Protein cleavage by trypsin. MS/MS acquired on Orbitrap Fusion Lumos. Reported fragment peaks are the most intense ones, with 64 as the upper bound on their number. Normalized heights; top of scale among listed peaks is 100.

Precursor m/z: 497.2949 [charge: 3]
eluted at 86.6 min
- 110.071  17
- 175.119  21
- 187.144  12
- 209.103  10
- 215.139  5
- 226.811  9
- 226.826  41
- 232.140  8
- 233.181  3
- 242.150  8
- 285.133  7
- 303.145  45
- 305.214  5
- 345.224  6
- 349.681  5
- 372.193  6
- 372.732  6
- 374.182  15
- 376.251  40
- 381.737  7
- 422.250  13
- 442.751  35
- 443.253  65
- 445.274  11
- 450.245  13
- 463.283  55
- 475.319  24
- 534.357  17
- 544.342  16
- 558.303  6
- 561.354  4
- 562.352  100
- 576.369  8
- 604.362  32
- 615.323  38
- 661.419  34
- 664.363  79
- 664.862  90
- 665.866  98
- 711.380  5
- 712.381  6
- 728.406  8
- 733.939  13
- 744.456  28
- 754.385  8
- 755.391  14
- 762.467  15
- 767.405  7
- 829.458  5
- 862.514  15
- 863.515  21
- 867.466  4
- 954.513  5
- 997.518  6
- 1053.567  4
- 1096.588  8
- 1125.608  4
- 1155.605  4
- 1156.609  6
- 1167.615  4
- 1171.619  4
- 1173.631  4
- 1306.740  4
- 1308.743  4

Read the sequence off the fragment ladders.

The 3+ precursor at m/z 497.2949 corresponds to a neutral mass of 1488.863 Da.

For the y series, read from the C-terminus and start from water plus a proton (19.018):
y2 303.145: +284.127 = perhaps F + H (order unknown)
y3 374.182: +71.037 = A
y5 558.303: +184.121 = perhaps A + L/I (order unknown)
y6 615.323: +57.020 = G
y7 728.406: +113.083 = L/I
y8 829.458: +101.052 = T
From the last y ion to the intact peptide (MH+): 660.41 = a gap, not read here

With a proton (1.007) as the starting point, the b ladder from the N-terminus reads:
b1 376.251: +375.244 = A with the terminal +304.21
b2 463.283: +87.032 = S
b3 562.352: +99.069 = V
b4 661.419: +99.067 = V
b5 762.467: +101.048 = T

These steps get as far as [+304.2071]-ASVVTLG[184.121 Da]A[284.127 Da], leaving the gaps open. L stands for leucine or isoleucine, which have the same mass.

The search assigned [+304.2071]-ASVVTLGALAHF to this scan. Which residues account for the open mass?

184.121: AL, 184.121 by calculation
284.127: HF, 284.127 by calculation
The peptide's calculated mass is 1488.863 Da.

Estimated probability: 0.99
Peak identities: y2 +HF at 303.145; y3 +A at 374.182; y5 +AL at 558.303; y6 +G at 615.323; y7 +L at 728.406; y8 +T at 829.458; b1 +[+304.2071]-A at 376.251; b2 +S at 463.283; b3 +V at 562.352; b4 +V at 661.419; b5 +T at 762.467; y2-H2O at 285.133; b2-H2O at 445.274; b3-H2O at 544.342; b5-H2O at 744.456; a3 at 534.357; int. LGA at 242.150; immonium H at 110.071; whole tag at 305.214